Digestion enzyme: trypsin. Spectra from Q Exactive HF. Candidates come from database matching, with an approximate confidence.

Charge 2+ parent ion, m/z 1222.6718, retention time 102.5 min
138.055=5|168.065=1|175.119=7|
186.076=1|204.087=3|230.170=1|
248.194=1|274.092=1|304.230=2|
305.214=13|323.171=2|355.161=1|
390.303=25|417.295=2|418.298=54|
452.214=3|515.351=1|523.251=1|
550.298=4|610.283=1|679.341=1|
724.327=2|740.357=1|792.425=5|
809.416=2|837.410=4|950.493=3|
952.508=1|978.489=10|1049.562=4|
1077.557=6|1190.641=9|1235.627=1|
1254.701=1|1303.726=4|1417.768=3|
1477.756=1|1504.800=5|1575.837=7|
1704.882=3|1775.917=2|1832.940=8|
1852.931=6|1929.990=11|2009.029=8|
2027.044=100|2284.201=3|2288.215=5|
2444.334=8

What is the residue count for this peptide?
20 amino acid residues.

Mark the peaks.
175.119: y1+ +R, 550.298: y4+ +FLD, 679.341: y5+ +E, 792.425: y6+ +L, 978.489: y8+ +GE, 1077.557: y9+ +V, 1190.641: y10+ +L, 1303.726: y11+ +I, 1417.768: y12+ +N, 1504.800: y13+ +S, 1575.837: y14+ +A, 1704.882: y15+ +E, 1775.917: y16+ +A, 1832.940: y17+ +G, 1929.990: y18+ +P, 2027.044: y19+ +P, 418.298: b1+ +(+304.21)-I, 515.351: b2+ +P, 1254.701: b10+, 2009.029: y19-H2O+, 390.303: a1+, 2444.334: parent+, 323.171: int PPGA, 355.161: int PGAE, 452.214: int PPGAE, 523.251: int PPGAEA, 305.214: intact tag

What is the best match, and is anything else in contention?
1) (+304.21)-IPPGAEASNILVGELEFLDR (prob. 99%)